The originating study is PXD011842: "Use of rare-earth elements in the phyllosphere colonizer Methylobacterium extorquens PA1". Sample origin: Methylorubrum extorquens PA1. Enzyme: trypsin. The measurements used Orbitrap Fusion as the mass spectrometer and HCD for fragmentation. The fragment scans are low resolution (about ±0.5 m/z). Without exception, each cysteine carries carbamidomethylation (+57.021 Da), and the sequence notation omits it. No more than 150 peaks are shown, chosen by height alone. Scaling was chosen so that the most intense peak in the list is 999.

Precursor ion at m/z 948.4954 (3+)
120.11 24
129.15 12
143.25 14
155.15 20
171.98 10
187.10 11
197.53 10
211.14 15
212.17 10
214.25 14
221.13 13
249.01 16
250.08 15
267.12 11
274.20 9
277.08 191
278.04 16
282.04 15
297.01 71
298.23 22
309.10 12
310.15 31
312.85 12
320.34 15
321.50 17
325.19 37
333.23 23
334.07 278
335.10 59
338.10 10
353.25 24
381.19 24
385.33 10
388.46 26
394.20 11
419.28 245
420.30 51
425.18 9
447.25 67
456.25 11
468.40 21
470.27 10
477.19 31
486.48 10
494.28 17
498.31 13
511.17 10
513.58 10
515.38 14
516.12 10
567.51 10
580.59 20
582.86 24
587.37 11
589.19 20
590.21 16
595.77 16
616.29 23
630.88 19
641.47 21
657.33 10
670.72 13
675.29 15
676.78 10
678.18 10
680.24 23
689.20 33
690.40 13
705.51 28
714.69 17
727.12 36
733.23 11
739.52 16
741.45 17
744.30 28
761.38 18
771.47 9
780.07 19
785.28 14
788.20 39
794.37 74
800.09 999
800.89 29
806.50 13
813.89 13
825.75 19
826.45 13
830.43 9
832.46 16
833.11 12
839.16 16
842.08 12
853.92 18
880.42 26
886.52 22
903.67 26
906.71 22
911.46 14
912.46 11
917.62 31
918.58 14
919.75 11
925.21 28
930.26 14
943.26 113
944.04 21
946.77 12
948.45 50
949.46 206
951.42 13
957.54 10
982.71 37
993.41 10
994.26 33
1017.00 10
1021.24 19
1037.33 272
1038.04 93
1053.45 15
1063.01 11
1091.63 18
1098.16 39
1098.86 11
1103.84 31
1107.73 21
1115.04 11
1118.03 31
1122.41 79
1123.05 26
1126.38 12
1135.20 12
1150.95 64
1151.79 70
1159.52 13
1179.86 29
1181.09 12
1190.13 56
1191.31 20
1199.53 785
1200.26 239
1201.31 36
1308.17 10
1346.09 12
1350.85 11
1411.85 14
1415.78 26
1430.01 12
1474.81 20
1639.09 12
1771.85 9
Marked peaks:
ion	m/z
b2+	277.08
b3+	334.07
y6++	353.25
a4+	419.28
b4+	447.25
y11++	616.29
y6+	705.51
y25+++	800.09
y19++	943.26
y21++	1037.33
y23++	1122.41
y25-H2O++	1190.13
y25++	1199.53
y13+	1415.78
Best hit: FEGIPGGISTGGNVAAALELAGRPEFQGK - 0.90
Intensity explained: 50%